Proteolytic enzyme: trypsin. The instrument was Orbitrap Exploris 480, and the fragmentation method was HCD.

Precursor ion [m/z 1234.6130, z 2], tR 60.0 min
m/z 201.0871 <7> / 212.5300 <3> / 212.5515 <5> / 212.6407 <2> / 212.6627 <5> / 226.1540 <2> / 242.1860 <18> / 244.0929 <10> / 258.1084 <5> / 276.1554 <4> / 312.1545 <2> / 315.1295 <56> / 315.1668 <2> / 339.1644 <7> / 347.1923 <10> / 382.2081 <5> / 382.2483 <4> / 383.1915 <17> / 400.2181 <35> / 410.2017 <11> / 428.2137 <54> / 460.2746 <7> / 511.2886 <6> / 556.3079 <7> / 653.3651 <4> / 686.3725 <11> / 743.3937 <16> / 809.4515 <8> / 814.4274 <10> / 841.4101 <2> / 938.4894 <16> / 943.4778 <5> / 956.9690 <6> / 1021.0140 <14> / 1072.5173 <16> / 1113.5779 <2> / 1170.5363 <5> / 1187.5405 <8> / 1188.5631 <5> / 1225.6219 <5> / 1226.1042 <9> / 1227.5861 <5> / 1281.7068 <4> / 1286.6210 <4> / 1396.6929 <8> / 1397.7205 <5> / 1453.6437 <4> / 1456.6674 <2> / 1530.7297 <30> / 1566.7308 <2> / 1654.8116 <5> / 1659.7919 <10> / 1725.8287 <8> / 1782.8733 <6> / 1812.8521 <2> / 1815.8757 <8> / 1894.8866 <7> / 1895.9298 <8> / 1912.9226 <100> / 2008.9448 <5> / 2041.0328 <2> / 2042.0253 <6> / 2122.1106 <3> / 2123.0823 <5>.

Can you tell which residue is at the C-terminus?
Lysine, written K.

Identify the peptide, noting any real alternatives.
{"GGEALKPGVEPFVDEEAGPEIAEK": 0.99}

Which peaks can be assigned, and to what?
internal EA = 201.0871 | internal KP = 226.1540 | internal LK = 242.1860 | b3 = 244.0929 | internal GEA = 258.1084 | y2 = 276.1554 | b4 = 315.1295 | y3 = 347.1923 | internal KPGV = 382.2483 | internal PGVE = 383.1915 | a5 = 400.2181 | b5-18 = 410.2017 | b5 = 428.2137 | y4 = 460.2746 | b6 = 556.3079 | b7 = 653.3651 | y6 = 686.3725 | y7 = 743.3937 | b9 = 809.4515 | y8 = 814.4274 | b10 = 938.4894 | y9 = 943.4778 | y18^2 = 956.9690 | y19^2 = 1021.0140 | y10 = 1072.5173 | y11-17 = 1170.5363 | y11 = 1187.5405 | precursor-18^2 = 1225.6219 | precursor-17^2 = 1226.1042 | b13 = 1281.7068 | y12 = 1286.6210 | b14 = 1396.6929 | y14 = 1530.7297 | b16 = 1654.8116 | y15 = 1659.7919 | b17 = 1725.8287 | b18 = 1782.8733 | y17 = 1815.8757 | y18-18 = 1894.8866 | y18 = 1912.9226 | b20 = 2008.9448 | y19 = 2041.0328

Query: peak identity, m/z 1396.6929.
m/z 1396.6929: b14, the first 14 residues (GGEALKPGVEPFVD), charge 1+.